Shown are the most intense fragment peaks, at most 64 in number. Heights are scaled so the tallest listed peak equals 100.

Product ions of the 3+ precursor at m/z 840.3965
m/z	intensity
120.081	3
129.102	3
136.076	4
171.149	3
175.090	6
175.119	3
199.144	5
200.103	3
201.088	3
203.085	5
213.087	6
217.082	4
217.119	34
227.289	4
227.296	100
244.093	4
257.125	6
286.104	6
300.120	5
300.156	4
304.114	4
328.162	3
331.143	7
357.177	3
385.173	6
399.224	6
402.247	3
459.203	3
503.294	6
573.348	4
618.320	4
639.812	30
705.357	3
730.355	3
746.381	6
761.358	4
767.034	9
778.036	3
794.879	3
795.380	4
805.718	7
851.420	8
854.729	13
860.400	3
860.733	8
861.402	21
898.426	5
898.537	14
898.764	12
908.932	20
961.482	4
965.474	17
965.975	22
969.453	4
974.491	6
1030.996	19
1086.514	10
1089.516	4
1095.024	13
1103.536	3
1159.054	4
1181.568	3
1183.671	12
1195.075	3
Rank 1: MAQQMLDLEEQLEEEEAARQK - 99%
Theoretical neutral mass: 2518.1680 Da | Error: -0.1 ppm | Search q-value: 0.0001 | From protein: Myosin-11 (MYH11, P35749) | Protein's organism: Homo sapiens
Annotation:
y16++ iso1 965.975
y15++ 908.932
y17++ 1030.996
y16++ 965.474
y18++ 1095.024
y18-NH3++ 1086.514
y14++ 851.420
b3 331.143
a2 175.090
b2 203.085
y19++ 1159.054
y9 1089.516
y5 573.348
y13++ iso1 795.380
b4 459.203
y13++ 794.879
y1-H2O 129.102
y12++ 730.355
internal AQQ 328.162

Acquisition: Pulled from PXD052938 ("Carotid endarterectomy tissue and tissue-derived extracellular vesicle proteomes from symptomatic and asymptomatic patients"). Taxon: Homo sapiens. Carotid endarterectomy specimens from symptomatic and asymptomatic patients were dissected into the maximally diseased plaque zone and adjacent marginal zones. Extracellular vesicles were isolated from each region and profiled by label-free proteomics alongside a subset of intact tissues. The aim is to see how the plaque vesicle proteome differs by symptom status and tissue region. Digest: trypsin. Spectra were acquired by HCD fragmentation; the instrument was Orbitrap Exploris 480.